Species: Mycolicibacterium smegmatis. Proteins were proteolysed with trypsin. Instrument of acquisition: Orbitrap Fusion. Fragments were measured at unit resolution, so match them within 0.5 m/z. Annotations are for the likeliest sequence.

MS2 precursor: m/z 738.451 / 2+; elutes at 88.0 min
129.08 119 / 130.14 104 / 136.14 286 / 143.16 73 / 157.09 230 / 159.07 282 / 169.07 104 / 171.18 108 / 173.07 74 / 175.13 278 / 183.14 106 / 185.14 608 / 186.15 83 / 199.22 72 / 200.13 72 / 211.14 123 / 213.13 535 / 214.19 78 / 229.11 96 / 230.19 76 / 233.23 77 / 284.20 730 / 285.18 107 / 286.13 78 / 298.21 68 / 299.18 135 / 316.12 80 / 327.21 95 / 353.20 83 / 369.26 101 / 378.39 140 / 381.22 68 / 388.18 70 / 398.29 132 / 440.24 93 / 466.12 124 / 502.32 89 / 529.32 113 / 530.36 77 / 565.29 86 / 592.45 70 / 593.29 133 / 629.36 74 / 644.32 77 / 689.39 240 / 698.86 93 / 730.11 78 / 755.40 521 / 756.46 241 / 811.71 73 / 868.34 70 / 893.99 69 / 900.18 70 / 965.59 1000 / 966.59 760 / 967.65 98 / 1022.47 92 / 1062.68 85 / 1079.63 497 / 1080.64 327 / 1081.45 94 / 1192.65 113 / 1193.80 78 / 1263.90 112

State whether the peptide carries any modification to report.
None.

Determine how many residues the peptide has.
Residue count: 14.

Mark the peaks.
mz,ion
175.13,y1
529.32,y5
755.40,y7
378.39,y7^2
965.59,y9
1079.63,y10
1192.65,y11
689.39,y13^2
213.13,b2
284.20,b3
157.09,y1-H2O
440.24,y4-H2O
1062.68,y10-NH3
185.14,a2
369.26,a4
756.46,y7 isotope
966.59,y9 isotope
1080.64,y10 isotope
1193.80,y11 isotope

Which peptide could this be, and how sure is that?
VIAINPLPEAGLIR
How sure: 0.99
Next best: n/a

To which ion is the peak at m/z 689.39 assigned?
The ion observed at m/z 689.39 is y13^2. It represents the last 13 residues (IAINPLPEAGLIR), charge 2+.

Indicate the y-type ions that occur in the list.
y1, y5, y7, y9, y10, y11 and y13.

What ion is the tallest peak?
The signal at m/z 965.59 is annotated y9: the last 9 residues (PLPEAGLIR), charge 1+.